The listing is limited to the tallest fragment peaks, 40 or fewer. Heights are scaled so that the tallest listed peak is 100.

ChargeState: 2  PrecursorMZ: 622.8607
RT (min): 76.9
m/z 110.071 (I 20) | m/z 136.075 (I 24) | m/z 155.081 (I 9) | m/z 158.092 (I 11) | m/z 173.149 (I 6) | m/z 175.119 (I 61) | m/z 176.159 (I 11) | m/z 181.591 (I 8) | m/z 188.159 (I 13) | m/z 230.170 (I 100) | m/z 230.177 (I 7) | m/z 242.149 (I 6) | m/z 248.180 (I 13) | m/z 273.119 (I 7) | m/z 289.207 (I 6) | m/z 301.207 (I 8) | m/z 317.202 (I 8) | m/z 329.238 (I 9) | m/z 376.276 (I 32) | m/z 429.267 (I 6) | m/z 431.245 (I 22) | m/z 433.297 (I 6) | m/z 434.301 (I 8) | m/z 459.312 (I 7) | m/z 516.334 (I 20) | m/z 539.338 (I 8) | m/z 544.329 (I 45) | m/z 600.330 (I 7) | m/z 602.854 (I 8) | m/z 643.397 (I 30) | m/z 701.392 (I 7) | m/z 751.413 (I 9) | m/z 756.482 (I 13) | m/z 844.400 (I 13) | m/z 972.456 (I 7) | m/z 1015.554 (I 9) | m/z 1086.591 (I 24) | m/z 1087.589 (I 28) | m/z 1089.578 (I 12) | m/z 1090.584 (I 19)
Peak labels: 175.119 is y1; 701.392 is y6; 317.202 is b1; 431.245 is b2; 544.329 is b3; 643.397 is b4; 756.482 is b5; 158.092 is y1-NH3; 273.119 is y2-NH3; 289.207 is a1; 516.334 is a3; 230.170 is whole tag
Peptide: [+229.1629]-SNLVLQADR
P(correct): 99%
Alternatives: -
Modifications: a TMT 6/10/11-plex tag on the N-terminus
Formula: C50[13C]4H94N15[15N]O17
Theoretical neutral mass: 1243.7087 Da
Explained intensity: 50%
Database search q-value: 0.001
Observed mass: 1243.707 Da
Cleavage: one end was not made by the enzyme

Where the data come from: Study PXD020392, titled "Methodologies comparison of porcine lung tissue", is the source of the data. The sample under study is from Sus scrofa domesticus. Sample details: material: lung tissue; tmt mix: control and hydrogen sulfide inhalation lung samples; fraction: fraction 4. The protein sample was treated with trypsin for digestion. The fragmentation method was HCD, and the measurements were made on Orbitrap Fusion Lumos.